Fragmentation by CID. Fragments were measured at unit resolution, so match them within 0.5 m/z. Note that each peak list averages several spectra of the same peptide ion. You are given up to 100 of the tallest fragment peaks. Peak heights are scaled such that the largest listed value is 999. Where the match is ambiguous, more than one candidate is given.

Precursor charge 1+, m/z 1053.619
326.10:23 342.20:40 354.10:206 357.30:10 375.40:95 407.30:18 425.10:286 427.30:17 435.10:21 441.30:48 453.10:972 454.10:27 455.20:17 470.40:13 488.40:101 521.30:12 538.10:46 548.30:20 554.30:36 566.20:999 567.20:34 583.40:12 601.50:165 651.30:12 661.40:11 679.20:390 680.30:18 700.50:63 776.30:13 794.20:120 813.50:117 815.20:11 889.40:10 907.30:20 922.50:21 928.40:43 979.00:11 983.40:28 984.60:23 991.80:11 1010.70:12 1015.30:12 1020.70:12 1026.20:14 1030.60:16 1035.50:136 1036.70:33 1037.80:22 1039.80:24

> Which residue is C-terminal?
Lysine [K].

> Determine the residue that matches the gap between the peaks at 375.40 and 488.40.
Subtraction gives 113.00, which matches the residue mass of leucine or isoleucine (L/I) (113.08).

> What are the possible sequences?
Q(pyro)ELVLLDIK
Posterior probability: 99%

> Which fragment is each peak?
375.40 (y3), 488.40 (y4), 601.50 (y5), 700.50 (y6), 813.50 (y7), 354.10 (b3), 453.10 (b4), 566.20 (b5), 679.20 (b6), 794.20 (b7), 435.10 (b4-H2O), 326.10 (a3), 425.10 (a4), 1035.50 (precursor-H2O), 454.10 (b4 isotope), 567.20 (b5 isotope), 680.30 (b6 isotope)

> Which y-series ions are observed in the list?
y3, y4, y5, y6 and y7.